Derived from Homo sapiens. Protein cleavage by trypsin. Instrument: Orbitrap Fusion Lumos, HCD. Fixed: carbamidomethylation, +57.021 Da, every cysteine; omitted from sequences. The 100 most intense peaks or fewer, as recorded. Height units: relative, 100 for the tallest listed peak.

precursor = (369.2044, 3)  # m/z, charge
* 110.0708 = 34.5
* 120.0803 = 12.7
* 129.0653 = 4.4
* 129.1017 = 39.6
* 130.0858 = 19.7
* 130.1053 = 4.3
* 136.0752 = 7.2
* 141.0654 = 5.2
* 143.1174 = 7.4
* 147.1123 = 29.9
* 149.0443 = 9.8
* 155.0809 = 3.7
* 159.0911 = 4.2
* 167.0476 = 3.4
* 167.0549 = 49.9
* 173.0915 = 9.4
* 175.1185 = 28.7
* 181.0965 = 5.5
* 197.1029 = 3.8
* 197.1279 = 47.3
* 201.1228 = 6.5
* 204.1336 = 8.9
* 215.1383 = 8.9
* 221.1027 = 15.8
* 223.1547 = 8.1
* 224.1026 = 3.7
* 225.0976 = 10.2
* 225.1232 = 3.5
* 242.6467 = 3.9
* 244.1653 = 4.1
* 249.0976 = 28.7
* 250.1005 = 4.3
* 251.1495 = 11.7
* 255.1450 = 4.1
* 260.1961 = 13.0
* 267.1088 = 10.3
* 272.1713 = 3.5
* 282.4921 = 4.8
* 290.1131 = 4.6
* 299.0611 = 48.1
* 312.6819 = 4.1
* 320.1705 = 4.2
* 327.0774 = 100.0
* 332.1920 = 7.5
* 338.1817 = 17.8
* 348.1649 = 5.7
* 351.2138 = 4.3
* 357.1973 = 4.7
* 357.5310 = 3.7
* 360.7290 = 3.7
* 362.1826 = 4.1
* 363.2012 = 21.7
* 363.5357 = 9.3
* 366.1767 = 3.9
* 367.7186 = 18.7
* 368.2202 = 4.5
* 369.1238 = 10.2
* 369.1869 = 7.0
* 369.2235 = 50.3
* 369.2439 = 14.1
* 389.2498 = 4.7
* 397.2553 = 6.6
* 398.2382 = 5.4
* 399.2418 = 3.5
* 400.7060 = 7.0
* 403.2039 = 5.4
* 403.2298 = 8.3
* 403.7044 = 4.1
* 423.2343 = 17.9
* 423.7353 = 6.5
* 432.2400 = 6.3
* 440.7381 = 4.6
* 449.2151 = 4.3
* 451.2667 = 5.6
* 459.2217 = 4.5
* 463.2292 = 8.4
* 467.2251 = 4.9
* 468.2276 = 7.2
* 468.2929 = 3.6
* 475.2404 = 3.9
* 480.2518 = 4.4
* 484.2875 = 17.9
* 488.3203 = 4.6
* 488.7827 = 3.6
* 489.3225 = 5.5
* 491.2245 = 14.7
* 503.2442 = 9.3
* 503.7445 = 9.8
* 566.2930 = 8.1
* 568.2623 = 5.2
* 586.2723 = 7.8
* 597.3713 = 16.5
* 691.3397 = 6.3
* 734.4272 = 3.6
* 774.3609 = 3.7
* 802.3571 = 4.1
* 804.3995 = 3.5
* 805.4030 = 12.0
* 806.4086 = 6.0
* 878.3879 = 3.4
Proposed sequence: ELEHLSHIK
Reliability: 90%
Other contenders: LEHEISHLK, 10%
Different peptides fit this precursor.
Chemical formula: C49H80N14O15
Monoisotopic mass: 1104.5928 Da
Intensity explained: 30%
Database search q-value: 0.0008
Protein: THO complex subunit 7 (THOC7, Q6I9Y2)
Stretches of unproven order: none
Fragment ions (first sequence):
mz,ion
129.10,y1-18
110.07,H immonium
147.11,y1
363.20,prec-18^3
130.09,y1-17
423.23,y7-18^2
484.29,y4
338.18,int(HLS)
597.37,y5
491.22,b4-18
260.20,y2
363.54,prec-18^3 iso1
215.14,a2
397.26,y3
423.74,y7-18^2 iso1
691.34,b6-18
432.24,y7^2
451.27,int(LSHI)
467.23,int(EHLS)
480.25,b8^2
130.11,y1-18 iso1
320.17,int(HLS-18)
242.65,y4^2
475.24,int(HLSH)
734.43,y6
488.78,y8^2
225.12,b2-18